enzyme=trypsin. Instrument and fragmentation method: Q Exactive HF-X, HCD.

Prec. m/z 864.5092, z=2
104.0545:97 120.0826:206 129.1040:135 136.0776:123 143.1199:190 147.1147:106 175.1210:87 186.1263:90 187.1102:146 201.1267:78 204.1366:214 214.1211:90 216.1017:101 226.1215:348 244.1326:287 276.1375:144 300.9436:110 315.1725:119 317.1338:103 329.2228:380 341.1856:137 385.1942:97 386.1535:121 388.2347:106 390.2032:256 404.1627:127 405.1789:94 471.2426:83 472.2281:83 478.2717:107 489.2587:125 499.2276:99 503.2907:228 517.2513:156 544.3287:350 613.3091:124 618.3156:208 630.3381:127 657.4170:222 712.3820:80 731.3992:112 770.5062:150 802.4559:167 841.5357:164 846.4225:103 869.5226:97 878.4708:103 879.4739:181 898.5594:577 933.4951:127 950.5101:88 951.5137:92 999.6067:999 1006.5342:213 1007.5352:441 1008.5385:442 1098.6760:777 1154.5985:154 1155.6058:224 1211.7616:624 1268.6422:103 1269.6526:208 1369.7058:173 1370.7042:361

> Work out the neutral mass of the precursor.
The expression (m/z − 1.00728) × 2 evaluates to 1727.004 Da.

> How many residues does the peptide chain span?
It contains 17 residues.

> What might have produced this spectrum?
MANSLLVTGAILGVNVR
Assignment confidence: near certain, 99%

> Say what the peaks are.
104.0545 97 Imm-M
120.0826 206 unknown
129.1040 135 unknown
136.0776 123 unknown
143.1199 190 unknown
147.1147 106 unknown
175.1210 87 y1
186.1263 90 unknown
187.1102 146 unknown
201.1267 78 unknown
204.1366 214 unknown
214.1211 90 unknown
216.1017 101 unknown
226.1215 348 unknown
244.1326 287 unknown
276.1375 144 unknown
300.9436 110 unknown
315.1725 119 int(NSL)
317.1338 103 b3
329.2228 380 unknown
341.1856 137 unknown
385.1942 97 unknown
386.1535 121 b4-H2O
388.2347 106 y3
390.2032 256 unknown
404.1627 127 b4
405.1789 94 unknown
471.2426 83 unknown
472.2281 83 unknown
478.2717 107 unknown
489.2587 125 a5
499.2276 99 unknown
503.2907 228 unknown
517.2513 156 b5
544.3287 350 y5
613.3091 124 b6-NH3
618.3156 208 unknown
630.3381 127 b6
657.4170 222 y6
712.3820 80 b7-NH3
731.3992 112 unknown
770.5062 150 y7
802.4559 167 unknown
841.5357 164 y8
846.4225 103 unknown
869.5226 97 unknown
878.4708 103 unknown
879.4739 181 unknown
898.5594 577 y9
933.4951 127 unknown
950.5101 88 unknown
951.5137 92 unknown
999.6067 999 y10
1006.5342 213 unknown
1007.5352 441 unknown
1008.5385 442 unknown
1098.6760 777 y11
1154.5985 154 unknown
1155.6058 224 unknown
1211.7616 624 y12
1268.6422 103 unknown
1269.6526 208 unknown
1369.7058 173 unknown
1370.7042 361 unknown

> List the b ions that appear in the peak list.
b3, b4, b5 and b6.